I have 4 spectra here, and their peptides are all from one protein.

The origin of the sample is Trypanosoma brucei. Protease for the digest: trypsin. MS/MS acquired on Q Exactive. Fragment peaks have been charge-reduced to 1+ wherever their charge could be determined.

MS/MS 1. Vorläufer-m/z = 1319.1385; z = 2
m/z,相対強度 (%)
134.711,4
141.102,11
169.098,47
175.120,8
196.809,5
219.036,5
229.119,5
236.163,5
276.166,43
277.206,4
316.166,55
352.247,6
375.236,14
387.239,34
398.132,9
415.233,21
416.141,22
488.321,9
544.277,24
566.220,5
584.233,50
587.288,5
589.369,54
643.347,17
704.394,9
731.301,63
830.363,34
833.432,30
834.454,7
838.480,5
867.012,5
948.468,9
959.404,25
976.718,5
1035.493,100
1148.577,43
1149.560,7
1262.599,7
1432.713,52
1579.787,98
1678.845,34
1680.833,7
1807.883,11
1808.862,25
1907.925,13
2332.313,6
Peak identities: 175.120 y(1) +R, 276.166 y(2) +T, 375.236 y(3) +V, 488.321 y(4) +L, 589.369 y(5) +T, 704.394 y(6) +D, 833.432 y(7) +E, 948.468 y(8) +D, 1035.493 y(9) +S, 1148.577 y(10) +I, 1432.713 y(13) +NGL, 1579.787 y(14) +F, 1678.845 y(15) +V, 1807.883 y(16) +E, 416.141 b(5), 584.233 b(7) +PA, 731.301 b(8) +F, 830.363 b(9) +V, 959.404 b(10) +E, 398.132 b(5)-H2O, 566.220 b(7)-H2O, 141.102 internal PA-CO, 169.098 internal PA, 229.119 internal VE, 316.166 internal PAF, 415.233 internal PAFV, 544.277 internal PAFVE, 643.347 internal PAFVEV
Proposed peptide: GADGDPAFVEVFNGLISDEDTLVTR
Reliability: 99%

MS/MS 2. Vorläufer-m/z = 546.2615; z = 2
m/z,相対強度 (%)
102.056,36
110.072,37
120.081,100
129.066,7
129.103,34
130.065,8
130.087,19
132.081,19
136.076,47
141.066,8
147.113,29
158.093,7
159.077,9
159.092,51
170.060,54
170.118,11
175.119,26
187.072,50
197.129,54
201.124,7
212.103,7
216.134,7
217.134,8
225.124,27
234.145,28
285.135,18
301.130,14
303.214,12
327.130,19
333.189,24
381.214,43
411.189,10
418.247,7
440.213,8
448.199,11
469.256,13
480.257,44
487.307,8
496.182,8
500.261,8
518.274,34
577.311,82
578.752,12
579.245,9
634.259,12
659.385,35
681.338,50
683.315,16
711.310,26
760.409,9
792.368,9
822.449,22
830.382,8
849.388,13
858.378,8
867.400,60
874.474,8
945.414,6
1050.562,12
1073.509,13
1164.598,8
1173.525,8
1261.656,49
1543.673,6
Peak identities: 147.113 y(1) +K, 234.145 y(2) +S, 381.214 y(3) +F, 518.274 y(4) +H, 681.338 y(5) +Y, 867.400 y(7) +GE, 225.124 b(2) +[Gln->pyro-Glu]-QL, 411.189 b(4) +GE, 711.310 b(6) +YH, 858.378 b(7) +F, 945.414 b(8) +S, 129.103 y(1)-H2O, 130.087 y(1)-NH3, 216.134 y(2)-H2O, 500.261 y(4)-H2O, 792.368 y(6)-H2O, 849.388 y(7)-H2O, 197.129 a(2), 683.315 a(6), 830.382 a(7), 159.077 internal GE-CO, 187.072 internal GE, 285.135 internal HF, 301.130 internal YH, 448.199 internal YHF, 102.056 immonium E, 110.072 immonium H, 120.081 immonium F, 136.076 immonium Y
Proposed peptide: [Gln->pyro-Glu]-QLGEYHFSK
Reliability: 99%

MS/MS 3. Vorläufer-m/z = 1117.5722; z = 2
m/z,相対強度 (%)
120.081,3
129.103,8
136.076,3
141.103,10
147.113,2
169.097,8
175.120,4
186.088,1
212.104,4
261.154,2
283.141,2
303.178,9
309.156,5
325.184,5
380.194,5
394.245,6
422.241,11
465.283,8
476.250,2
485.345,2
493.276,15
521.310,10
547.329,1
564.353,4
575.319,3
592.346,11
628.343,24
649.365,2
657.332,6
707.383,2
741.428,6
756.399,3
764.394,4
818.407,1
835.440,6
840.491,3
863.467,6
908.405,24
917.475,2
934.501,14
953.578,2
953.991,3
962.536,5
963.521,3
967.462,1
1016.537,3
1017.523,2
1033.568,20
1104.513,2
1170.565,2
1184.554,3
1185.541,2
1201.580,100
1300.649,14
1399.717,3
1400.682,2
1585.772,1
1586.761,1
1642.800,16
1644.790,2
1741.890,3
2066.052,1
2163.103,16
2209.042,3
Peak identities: 175.120 y(1) +R, 908.405 y(7), 1201.580 y(10) +PPV, 1300.649 y(11) +V, 1399.717 y(12) +V, 1585.772 y(14) +GE, 1642.800 y(15) +G, 2066.052 y(19), 2163.103 y(20) +P, 169.097 b(2) +AP, 380.194 b(4) +PN, 493.276 b(5) +I, 592.346 b(6) +V, 649.365 b(7) +G, 934.501 b(10) +GEV, 1033.568 b(11) +V, 1184.554 y(10)-NH3, 476.250 b(5)-NH3, 575.319 b(6)-NH3, 818.407 b(9)-NH3, 917.475 b(10)-NH3, 1016.537 b(11)-NH3, 141.103 a(2), 465.283 a(5), 564.353 a(6), 212.104 internal PN, 309.156 internal PPN, 422.241 internal PPNI, 521.310 internal PPNIV, 120.081 immonium F
Proposed peptide: APPNIVGGEVVPPVPNFC[Carbamidomethyl]QSR
Reliability: 99%

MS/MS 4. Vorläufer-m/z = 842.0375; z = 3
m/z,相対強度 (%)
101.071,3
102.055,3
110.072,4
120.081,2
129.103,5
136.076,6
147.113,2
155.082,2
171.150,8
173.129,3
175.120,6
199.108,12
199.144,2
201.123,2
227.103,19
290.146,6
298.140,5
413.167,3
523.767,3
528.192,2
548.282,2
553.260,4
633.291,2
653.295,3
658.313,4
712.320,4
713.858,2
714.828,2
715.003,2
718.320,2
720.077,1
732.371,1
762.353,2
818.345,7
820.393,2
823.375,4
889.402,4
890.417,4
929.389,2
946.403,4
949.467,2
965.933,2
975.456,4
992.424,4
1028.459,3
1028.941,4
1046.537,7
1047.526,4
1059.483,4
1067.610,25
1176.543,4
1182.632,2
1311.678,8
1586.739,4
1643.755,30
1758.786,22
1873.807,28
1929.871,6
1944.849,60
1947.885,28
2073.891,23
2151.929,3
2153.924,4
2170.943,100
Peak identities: 175.120 y(1) +R, 548.282 y(5), 1067.610 y(9), 1182.632 y(10) +D, 1311.678 y(11) +E, 713.858 y(12)^2 +D, 1586.739 y(13) +C[Carbamidomethyl], 1643.755 y(14) +G, 1758.786 y(15) +D, 1873.807 y(16) +D, 1944.849 y(17) +A, 2073.891 y(18) +E, 2170.943 y(19) +P, 1028.941 y(18)-NH3^2, 2153.924 y(19)-NH3, 633.291 b(6)-H2O, 199.108 internal PE-CO, 227.103 internal PE, 298.140 internal PEA, 413.167 internal PEAD, 528.192 internal PEADD, 101.071 immonium Q, 102.055 immonium E, 110.072 immonium H
Proposed peptide: [Gln->pyro-Glu]-QELPEADDGC[Carbamidomethyl]DEDLRHLQTSGR
Reliability: 99%

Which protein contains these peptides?
Flagellar attachment zone protein 1 conserved domain-containing protein (1F7.250, Q586D0).